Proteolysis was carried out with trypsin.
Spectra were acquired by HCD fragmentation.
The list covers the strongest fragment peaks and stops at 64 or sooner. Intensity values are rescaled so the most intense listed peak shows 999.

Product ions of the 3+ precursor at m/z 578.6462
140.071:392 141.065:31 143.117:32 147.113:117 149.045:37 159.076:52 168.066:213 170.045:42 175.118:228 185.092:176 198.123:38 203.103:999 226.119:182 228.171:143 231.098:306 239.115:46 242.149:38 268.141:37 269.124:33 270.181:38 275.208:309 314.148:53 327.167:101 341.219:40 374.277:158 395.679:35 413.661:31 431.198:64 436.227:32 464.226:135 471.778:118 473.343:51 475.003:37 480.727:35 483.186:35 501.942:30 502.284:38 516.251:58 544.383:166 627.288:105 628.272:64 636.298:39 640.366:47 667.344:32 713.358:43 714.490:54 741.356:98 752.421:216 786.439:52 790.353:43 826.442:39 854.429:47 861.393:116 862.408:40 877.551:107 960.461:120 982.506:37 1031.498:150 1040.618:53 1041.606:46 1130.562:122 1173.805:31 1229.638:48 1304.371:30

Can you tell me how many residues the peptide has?
Peptide length = 15 residues.

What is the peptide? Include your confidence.
TEPQTHYYAVAVVKK
Estimated confidence: firm, 99%
Runners-up: n/a

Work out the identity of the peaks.
203.103: a2, 275.208: y2, 231.098: b2, 752.421: y13^2+, 544.383: y5, 374.277: y3, 464.226: int(PQTH), 147.113: y1, 877.551: y8, 627.288: int(PQTHY), 327.167: int(PQT), 714.490: y7, 1040.618: y9, 473.343: y4, 790.353: int(PQTHYY), 341.219: int(AVAV), 242.149: int(AVA), 270.181: int(VAV)

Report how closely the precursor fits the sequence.
The error is +1.1 ppm, given a calculated m/z of 578.6455.